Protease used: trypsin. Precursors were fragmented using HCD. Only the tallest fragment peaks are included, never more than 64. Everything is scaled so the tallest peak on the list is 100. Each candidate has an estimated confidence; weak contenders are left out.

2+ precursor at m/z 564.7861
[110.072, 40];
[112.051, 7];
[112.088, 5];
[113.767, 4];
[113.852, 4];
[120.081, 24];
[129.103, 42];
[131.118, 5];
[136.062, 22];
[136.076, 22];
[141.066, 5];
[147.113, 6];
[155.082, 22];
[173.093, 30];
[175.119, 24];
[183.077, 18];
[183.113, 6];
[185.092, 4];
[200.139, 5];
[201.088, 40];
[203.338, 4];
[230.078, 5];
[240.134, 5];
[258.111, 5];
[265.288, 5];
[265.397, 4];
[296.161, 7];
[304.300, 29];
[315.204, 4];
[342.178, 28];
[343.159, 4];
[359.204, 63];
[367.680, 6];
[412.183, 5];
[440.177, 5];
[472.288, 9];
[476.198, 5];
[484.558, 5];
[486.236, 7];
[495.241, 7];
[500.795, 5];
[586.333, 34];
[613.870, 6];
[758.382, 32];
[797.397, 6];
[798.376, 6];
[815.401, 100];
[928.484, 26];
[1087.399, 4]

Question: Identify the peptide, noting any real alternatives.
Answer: EALGGDNLPSR (very strong, 99%)

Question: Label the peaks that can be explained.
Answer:
112.09 → immonium R-NH3
173.09 → a2+
175.12 → y1+
183.08 → b2-H2O+
185.09 → int PS
201.09 → b2+
230.08 → int DN
296.16 → b3-H2O+
342.18 → y3-NH3+
343.16 → int DNL
359.20 → y3+
472.29 → y4+
586.33 → y5+
758.38 → y7+
797.40 → y8-H2O+
798.38 → y8-NH3+
815.40 → y8+
928.48 → y9+

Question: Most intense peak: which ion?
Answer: That peak, m/z 815.401, is y8+: the last 8 residues (GGDNLPSR), charge 1+.

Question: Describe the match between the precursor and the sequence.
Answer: m/z (calc) = 564.7858; error = +0.5 ppm.